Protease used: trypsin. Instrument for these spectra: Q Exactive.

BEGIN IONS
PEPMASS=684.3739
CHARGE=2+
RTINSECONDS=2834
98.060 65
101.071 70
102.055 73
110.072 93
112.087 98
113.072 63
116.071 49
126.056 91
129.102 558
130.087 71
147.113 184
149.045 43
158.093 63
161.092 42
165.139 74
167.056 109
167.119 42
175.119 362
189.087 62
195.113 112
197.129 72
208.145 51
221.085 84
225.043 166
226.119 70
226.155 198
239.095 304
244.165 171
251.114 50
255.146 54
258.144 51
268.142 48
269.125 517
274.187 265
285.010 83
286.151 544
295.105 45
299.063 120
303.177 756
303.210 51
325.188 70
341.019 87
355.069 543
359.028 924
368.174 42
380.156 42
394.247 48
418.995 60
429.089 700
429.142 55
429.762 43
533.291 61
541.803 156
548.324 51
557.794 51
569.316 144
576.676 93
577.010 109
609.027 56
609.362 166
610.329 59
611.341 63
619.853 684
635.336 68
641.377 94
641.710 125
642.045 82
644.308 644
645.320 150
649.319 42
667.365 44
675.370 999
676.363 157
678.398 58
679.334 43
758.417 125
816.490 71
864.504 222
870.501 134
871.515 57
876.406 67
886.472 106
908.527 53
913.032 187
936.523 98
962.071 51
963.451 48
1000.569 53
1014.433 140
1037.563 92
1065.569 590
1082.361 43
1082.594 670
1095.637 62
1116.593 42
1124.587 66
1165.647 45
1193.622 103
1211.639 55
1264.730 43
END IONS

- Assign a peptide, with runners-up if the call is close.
  ERPVQLGGVEQR (0.99)

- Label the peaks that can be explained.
  y1 +R (175.119), y2 +Q (303.177), y7 (758.417), y8 +Q (886.472), y10 +PV (1082.594), y10++ (541.803), y11++ +R (619.853), b2 +ER (286.151), b5 +PVQ (610.329), b9 (936.523), b10 +E (1065.569), b10++ (533.291), b11 +Q (1193.622), y1-NH3 (158.093), y11-NH3++ (611.341), b2-H2O (268.142), b2-NH3 (269.125), a1 (102.055), a9 (908.527), precursor-H2O++ (675.370), int(PVQ) (325.188), immonium Q (101.071), immonium R-NH3 (112.087)

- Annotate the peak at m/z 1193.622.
  m/z: 1193.622 | Ion: b11 | Description: the first 11 residues (ERPVQLGGVEQ), charge 1+

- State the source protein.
  Uncharacterized protein KIAA1671 (KIAA1671, Q9BY89, Homo sapiens), residues 1235 to 1246.